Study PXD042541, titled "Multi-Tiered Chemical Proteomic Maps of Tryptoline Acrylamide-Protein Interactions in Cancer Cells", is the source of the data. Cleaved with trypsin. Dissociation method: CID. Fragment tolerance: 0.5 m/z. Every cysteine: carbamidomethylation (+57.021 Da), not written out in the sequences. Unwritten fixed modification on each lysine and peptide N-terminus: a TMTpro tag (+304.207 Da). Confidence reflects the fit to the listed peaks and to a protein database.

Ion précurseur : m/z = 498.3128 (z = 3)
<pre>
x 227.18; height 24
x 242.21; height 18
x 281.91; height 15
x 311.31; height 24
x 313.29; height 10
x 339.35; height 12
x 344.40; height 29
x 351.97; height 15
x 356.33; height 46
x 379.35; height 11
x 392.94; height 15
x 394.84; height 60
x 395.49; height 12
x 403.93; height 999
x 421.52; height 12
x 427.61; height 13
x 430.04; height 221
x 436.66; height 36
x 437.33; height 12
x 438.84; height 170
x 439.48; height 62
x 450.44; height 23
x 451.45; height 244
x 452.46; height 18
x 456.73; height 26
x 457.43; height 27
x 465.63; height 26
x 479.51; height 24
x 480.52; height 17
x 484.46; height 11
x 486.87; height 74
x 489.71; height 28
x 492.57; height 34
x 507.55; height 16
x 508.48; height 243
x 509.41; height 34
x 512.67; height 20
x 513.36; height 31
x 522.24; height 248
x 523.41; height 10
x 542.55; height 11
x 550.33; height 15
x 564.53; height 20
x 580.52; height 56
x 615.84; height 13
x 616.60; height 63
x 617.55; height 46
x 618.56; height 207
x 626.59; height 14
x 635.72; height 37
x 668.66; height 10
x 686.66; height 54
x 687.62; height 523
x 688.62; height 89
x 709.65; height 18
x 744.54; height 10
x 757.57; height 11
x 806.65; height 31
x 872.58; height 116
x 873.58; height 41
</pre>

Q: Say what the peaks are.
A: y1 +K 451.45, y2 +E 580.52, y4 +PE 806.65, y4++ 403.93, y5++ +A 439.48, b3 +VVL 616.60, b4 +A 687.62, b4++ 344.40, b6++ +PE 457.43, b7++ +E 522.24, y1 iso1 452.46, b4 iso1 688.62

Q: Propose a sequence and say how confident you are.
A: VVLAPEEK, 99%